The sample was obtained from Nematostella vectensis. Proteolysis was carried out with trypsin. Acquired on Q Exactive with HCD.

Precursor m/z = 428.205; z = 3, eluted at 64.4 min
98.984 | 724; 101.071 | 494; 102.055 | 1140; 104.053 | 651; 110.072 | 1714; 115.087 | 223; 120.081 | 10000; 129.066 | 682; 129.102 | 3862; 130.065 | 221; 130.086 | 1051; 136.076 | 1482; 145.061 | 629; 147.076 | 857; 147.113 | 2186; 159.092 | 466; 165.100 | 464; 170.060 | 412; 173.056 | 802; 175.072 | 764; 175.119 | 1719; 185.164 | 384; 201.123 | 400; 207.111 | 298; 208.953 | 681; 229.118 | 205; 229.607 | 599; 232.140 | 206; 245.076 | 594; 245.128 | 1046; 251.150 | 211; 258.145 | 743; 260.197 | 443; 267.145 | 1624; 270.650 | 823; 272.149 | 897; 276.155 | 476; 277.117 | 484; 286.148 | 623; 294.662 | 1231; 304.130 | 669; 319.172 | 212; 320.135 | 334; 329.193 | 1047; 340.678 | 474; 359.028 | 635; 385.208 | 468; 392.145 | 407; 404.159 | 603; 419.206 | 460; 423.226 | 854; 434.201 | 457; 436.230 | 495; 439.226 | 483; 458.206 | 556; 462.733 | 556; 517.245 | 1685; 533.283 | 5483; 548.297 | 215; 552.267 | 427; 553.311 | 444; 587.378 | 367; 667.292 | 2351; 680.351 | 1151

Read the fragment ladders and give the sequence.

From precursor m/z 428.205 and charge 3+, the neutral mass comes to 1281.593 Da.

From the C-terminus, the y series, with water plus one proton (19.018) as its origin:
y1 147.113: +128.095 = K
y2 276.155: +129.042 = E
y3 423.226: +147.071 = F
y4 552.267: +129.041 = E
y5 667.292: +115.025 = D
The last y ion falls 615.31 short of MH+, which corresponds to a gap, not read here

b ions read from the N-terminal end; the starting point is a proton (1.007):
b(n) 404.159: +403.152 = a gap, not read here
b(n) 517.245: +113.086 = L/I

From b 517.245, y 667.292 and the neutral mass: 99.07 = V

Partial sequence: [403.152]LVDEFEK. I and L are not distinguished.

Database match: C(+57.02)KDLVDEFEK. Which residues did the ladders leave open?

C(+57.02)KD accounts for the 403.152 gap (calc. 403.153).
Total: 1281.591 Da calculated, 1281.593 Da from the precursor.

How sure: 99%
Interpreted peaks: y1 147.113; y2 276.155; y3 423.226; y4 552.267; y5 667.292; b3 404.159; b4 517.245; y1-H2O 129.102; y1-NH3 130.086; y2-H2O 258.145; internal DEF 392.145; immonium E 102.055; immonium F 120.081